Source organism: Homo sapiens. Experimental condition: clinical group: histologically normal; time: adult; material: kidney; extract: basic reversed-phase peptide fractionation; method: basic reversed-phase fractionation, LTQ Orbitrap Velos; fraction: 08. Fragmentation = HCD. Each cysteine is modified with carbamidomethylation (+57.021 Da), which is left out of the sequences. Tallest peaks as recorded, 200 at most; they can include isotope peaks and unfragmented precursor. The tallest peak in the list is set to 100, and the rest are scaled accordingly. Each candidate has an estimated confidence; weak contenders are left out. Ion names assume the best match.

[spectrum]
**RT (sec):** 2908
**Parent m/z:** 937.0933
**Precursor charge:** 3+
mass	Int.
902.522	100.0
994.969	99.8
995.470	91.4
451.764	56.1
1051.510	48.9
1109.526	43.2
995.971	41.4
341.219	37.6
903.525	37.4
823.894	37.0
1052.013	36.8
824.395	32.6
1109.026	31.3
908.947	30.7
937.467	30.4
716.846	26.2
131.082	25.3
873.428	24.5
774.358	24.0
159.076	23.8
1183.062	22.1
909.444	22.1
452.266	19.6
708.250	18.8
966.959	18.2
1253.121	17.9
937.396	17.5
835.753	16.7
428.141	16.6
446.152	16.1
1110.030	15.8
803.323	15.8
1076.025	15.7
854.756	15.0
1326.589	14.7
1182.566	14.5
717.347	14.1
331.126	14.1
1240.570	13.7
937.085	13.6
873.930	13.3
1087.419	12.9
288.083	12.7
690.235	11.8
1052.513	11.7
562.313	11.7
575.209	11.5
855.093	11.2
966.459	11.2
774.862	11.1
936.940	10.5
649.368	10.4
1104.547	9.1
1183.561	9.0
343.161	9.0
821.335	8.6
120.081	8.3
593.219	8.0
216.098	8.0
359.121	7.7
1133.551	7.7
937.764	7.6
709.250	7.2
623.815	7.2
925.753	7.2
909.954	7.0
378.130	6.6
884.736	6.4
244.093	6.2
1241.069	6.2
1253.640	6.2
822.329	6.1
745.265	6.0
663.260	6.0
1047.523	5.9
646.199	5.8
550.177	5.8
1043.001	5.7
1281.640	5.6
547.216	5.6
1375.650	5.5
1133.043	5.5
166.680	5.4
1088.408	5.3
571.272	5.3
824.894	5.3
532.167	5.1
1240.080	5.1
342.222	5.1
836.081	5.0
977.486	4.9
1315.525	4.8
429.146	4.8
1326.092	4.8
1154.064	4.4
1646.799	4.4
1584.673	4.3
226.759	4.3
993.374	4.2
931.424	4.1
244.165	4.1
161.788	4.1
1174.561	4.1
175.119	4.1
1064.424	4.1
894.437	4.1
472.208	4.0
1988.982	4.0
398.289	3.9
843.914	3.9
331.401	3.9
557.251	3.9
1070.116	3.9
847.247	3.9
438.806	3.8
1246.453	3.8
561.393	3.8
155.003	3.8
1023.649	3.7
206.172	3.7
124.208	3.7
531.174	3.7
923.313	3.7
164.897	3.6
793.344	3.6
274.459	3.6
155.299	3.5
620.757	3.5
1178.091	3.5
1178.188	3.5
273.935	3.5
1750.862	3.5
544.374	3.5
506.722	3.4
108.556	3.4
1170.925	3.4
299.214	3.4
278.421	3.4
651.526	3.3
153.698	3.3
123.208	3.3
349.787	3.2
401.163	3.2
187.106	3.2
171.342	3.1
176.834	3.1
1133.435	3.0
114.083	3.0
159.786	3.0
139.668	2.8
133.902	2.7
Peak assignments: imm F = 120.081 | a2 = 131.082 | b2 = 159.076 | b3 = 216.098 | internal-EN = 244.093 | y2 = 244.165 | internal-GDD = 288.083 | b4 = 331.126 | y3 = 341.219 | y3 isotope = 342.222 | internal-GDAV = 343.161 | internal-END = 359.121 | internal-DDF = 378.130 | b5-H2O = 428.141 | b5-H2O isotope = 429.146 | b5 = 446.152 | y8²⁺ = 451.764 | y8²⁺ isotope = 452.266 | internal-PRPPN = 562.313 | b6-H2O = 575.209 | b6 = 593.219 | y11²⁺ = 623.815 | y6 = 649.368 | b7-H2O = 690.235 | b7 = 708.250 | b7 isotope = 709.250 | y13²⁺ = 716.846 | y13²⁺ isotope = 717.347 | y14²⁺ = 774.358 | y14²⁺ isotope = 774.862 | b8-H2O = 803.323 | b8 = 821.335 | y15²⁺ = 823.894 | y15²⁺ isotope = 824.395 | y15²⁺ 2nd isotope = 824.894 | y16²⁺ = 873.428 | y16²⁺ isotope = 873.930 | y8 = 902.522 | y8 isotope = 903.525 | y17²⁺ = 908.947 | y17²⁺ isotope = 909.444 | y17²⁺ 2nd isotope = 909.954 | precursor-NH3³⁺ = 931.424 | precursor³⁺ = 937.085 | y18²⁺ = 966.459 | y18²⁺ isotope = 966.959 | b10 = 993.374 | y19²⁺ = 994.969 | y19²⁺ isotope = 995.470 | y19²⁺ 2nd isotope = 995.971 | y20-NH3²⁺ = 1043.001 | y20²⁺ = 1051.510 | y20²⁺ isotope = 1052.013 | y20²⁺ 2nd isotope = 1052.513 | b11 = 1064.424 | y21²⁺ = 1109.026 | y21²⁺ isotope = 1109.526 | y21²⁺ 2nd isotope = 1110.030 | y22²⁺ = 1182.566 | y22²⁺ isotope = 1183.062 | y22²⁺ 2nd isotope = 1183.561 | y23²⁺ = 1240.080 | y25²⁺ = 1326.092 | y25²⁺ isotope = 1326.589 | y12 = 1375.650 | y15 = 1646.799
Leading candidate: SAGDDFDLGDAVVDGENDDPRPPNPPK (0.99)
Mods: none
Chemical formula: C118H177N33O47
Calculated mass: 2808.2475 Da
Share of listed intensity explained: 73%
Bonds covered: 19 of 26
Protein match: CD99 antigen (CD99, P14209)
Stretches of unproven order: S1-A2, N17-D19, P20-R21, P22-N24, P26-K27